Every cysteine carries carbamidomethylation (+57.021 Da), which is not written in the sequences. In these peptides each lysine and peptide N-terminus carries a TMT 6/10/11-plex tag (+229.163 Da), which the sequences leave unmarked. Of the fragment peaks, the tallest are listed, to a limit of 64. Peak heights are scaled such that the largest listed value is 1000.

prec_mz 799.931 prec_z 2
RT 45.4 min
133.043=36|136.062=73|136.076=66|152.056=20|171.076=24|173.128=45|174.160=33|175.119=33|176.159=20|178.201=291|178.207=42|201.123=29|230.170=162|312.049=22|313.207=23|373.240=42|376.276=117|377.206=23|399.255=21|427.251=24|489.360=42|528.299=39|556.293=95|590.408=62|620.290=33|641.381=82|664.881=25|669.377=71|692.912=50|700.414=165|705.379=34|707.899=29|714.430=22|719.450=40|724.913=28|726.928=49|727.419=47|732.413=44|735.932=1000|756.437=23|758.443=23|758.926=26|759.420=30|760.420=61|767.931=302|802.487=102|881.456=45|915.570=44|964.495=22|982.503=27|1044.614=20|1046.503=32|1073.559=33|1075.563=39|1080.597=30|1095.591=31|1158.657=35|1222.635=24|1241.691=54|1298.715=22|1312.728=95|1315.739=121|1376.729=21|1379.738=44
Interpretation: M[+15.9949]NEIM[+15.9949]ETLK
Confidence: high
Modified residues: oxidation on M1 and oxidation on M5
Explained intensity: 27%
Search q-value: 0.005
From protein: BRCA2 and CDKN1A-interacting protein (Bccip, Q9CWI3)
Organism: Mus musculus
Residues whose order the peaks leave open: N2-E3, I4-M5
Ions assigned: {"230.170": "cleaved tag", "376.276": "y_1", "377.206": "b_1", "427.251": "b_2-CH4SO", "489.360": "y_2", "556.293": "b_3-CH4SO", "590.408": "y_3", "620.290": "b_3", "669.377": "b_4-CH4SO", "719.450": "y_4", "767.931": "prec-CH4SO++", "802.487": "y_5-CH4SO", "915.570": "y_6-CH4SO", "1044.614": "y_7-CH4SO", "1046.503": "b_7-CH4SO", "1158.657": "y_8-CH4SO"}

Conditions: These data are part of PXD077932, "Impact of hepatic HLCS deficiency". organism=Mus musculus. Conditions of this sample: run type: fraction series; material: liver; genotype: Hlcs floxed; time: 24 h fasted; tmt mix: eGFP-injected control and iCre-injected Hlcs liver knockout; fraction: 16. Cleaved with trypsin. For these measurements the instrument was Orbitrap Fusion Lumos and fragmentation was done by HCD.